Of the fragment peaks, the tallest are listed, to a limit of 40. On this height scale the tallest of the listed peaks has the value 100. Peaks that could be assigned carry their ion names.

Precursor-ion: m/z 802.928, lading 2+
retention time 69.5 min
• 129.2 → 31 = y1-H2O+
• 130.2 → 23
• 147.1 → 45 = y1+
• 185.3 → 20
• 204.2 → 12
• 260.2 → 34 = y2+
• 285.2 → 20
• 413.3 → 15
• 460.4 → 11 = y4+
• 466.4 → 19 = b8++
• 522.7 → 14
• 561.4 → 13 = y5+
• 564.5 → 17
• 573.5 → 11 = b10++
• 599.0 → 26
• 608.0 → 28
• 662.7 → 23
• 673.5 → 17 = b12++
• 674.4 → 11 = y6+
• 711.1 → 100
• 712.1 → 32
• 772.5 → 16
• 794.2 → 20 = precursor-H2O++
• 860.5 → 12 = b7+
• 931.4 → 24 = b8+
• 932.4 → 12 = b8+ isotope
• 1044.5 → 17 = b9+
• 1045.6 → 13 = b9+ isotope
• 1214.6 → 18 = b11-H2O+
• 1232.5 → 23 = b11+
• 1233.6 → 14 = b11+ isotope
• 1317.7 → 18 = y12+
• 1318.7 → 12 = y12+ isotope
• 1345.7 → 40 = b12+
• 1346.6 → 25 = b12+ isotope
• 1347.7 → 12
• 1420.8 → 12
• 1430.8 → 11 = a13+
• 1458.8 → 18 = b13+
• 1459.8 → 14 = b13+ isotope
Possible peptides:
1) MREWGAEALTSLIK | very high, 99%
Theoretical neutral mass: 1603.8392 Da | Cleavages seen: 8 of 13 | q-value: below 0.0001 | Protein match: Protein MON2 homolog (MON2, Q7Z3U7) | Residues: 831-844 | Organism: Homo sapiens | Precursor neutral mass: 1603.841 Da | Residues whose order the peaks leave open: M1-R2, E3-E7

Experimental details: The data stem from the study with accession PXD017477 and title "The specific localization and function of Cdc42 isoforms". Sample organism: Homo sapiens. Recorded for this sample: strain: HEK; material: cell lysate; extract: GFP-Trap immunoprecipitation, on-bead trypsin/LysC digest; time: 2 days after transfection. For digestion, trypsin was used. MS instrument: Orbitrap Fusion | fragmentation: HCD. The fragment scans are low resolution (about ±0.5 m/z).